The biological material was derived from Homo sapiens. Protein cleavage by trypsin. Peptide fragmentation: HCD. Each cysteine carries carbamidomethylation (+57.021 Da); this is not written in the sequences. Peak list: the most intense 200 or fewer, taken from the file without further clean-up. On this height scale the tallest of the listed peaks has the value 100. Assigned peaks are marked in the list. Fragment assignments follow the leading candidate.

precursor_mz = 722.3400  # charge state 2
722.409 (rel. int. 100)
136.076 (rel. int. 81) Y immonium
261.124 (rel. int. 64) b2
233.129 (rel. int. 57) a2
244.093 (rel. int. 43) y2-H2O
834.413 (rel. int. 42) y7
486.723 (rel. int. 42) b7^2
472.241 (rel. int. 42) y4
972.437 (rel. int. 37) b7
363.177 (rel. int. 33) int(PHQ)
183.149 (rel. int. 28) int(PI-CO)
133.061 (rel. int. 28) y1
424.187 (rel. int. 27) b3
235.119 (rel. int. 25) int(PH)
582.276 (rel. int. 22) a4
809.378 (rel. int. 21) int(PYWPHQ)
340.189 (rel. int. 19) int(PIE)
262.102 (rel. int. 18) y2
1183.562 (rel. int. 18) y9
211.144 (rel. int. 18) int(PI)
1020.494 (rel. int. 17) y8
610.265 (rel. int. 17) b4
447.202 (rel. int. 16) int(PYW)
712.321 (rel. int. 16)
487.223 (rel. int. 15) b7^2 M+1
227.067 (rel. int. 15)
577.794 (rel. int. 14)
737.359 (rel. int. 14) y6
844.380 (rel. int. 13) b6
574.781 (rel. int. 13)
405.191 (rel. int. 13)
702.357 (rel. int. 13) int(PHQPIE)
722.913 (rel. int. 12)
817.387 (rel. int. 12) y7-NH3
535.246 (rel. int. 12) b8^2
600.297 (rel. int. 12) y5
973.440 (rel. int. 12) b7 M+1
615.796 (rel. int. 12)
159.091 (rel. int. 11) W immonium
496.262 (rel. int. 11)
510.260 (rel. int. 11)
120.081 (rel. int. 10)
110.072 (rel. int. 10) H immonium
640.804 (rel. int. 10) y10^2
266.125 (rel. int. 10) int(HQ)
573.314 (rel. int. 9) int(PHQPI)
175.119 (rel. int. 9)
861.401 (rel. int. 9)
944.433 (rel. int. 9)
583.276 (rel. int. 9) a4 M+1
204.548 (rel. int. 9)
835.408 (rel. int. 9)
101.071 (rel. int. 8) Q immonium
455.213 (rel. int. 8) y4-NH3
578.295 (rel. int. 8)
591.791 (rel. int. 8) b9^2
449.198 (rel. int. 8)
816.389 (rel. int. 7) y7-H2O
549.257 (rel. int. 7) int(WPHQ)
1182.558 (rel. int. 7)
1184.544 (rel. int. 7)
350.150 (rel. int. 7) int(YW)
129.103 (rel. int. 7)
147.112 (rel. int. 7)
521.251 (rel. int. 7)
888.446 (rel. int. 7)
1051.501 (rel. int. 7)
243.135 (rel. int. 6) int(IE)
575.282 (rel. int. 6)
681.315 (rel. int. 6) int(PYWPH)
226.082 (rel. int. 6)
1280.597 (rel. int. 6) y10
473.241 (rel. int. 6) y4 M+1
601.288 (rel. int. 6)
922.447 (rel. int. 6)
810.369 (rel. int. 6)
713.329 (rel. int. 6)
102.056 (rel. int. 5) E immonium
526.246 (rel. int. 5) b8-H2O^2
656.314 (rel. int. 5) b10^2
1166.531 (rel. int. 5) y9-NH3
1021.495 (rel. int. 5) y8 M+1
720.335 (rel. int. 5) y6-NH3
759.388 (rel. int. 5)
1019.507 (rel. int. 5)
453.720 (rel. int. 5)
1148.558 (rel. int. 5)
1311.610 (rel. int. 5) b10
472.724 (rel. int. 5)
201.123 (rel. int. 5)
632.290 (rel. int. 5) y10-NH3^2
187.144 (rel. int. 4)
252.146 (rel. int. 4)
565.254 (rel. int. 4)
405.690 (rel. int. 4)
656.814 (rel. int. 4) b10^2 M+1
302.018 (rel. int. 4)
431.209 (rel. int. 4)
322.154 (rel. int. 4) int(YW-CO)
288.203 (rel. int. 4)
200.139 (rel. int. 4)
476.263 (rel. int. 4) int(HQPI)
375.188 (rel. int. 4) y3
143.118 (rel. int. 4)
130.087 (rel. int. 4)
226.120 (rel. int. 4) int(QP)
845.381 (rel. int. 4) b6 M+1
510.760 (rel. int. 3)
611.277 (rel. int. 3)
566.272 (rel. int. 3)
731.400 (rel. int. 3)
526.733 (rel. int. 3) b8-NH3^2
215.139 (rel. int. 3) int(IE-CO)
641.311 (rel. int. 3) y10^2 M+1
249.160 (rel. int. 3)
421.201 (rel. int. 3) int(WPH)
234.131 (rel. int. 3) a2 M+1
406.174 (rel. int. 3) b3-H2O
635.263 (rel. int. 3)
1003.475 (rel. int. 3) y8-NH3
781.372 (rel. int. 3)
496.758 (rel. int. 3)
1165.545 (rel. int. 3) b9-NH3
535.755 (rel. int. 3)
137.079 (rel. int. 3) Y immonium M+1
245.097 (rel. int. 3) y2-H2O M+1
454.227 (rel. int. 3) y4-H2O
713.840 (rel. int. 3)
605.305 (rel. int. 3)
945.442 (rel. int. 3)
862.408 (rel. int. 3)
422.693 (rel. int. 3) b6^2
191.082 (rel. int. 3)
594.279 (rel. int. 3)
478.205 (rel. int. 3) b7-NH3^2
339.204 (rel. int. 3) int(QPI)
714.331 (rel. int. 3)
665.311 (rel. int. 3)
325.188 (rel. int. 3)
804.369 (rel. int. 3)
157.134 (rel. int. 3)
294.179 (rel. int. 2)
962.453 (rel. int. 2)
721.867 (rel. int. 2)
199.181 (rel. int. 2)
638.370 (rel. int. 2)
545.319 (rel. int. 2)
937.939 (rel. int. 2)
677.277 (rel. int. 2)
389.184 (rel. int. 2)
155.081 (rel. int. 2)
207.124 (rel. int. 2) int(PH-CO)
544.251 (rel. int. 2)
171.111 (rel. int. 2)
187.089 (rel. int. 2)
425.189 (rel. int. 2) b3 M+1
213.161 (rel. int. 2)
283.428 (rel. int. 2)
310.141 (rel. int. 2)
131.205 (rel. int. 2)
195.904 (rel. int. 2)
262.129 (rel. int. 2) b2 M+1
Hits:
#1 YPYWPHQPIEN, 99%
Formula: C70H90N16O18
Bonds covered: 10 of 10
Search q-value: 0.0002
Cleavage: one end was not made by the enzyme